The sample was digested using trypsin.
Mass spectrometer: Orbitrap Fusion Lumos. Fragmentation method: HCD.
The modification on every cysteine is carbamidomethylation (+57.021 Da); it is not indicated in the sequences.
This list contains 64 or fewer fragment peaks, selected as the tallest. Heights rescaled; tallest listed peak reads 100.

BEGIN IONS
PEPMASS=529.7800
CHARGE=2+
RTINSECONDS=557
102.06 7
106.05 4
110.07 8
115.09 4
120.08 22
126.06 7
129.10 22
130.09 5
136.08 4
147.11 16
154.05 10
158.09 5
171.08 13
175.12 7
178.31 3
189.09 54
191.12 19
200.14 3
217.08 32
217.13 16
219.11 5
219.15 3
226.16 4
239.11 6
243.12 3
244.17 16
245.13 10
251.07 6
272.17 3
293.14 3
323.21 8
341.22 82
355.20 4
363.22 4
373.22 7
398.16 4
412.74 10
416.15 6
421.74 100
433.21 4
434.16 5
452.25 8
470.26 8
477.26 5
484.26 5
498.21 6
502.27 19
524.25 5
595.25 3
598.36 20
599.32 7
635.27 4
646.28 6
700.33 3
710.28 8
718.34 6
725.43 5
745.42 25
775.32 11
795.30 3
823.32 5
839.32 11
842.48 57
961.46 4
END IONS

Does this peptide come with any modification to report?
No, nothing to report.

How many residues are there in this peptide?
Length: 9 residues.

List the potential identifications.
SEPFKEPPK
How sure: 99%

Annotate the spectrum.
- 421.74: y7++
- 341.22: y3
- 842.48: y7
- 189.09: a2
- 217.08: b2
- 745.42: y6
- 120.08: immonium F
- 129.10: y1-H2O
- 598.36: y5
- 502.27: internal-EPFK
- 147.11: y1
- 244.17: y2
- 217.13: internal-PF-CO
- 412.74: y7-H2O++
- 245.13: internal-PF
- 470.26: y4
- 452.25: y4-H2O
- 323.21: y3-H2O
- 373.22: internal-PFK
- 102.06: immonium E
- 599.32: internal-PFKEP
- 718.34: b6
- 477.26: y8-H2O++
- 130.09: y1-NH3
- 226.16: y2-H2O
- 355.20: internal-KEP
- 700.33: b6-H2O

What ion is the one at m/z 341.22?
Identity of m/z 341.22: y3 - the last 3 residues (PPK), charge 1+.

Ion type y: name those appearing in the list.
y1, y2, y3, y4, y5, y6 and y7.

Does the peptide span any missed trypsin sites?
Cleavage was missed after K5, for a total of 1.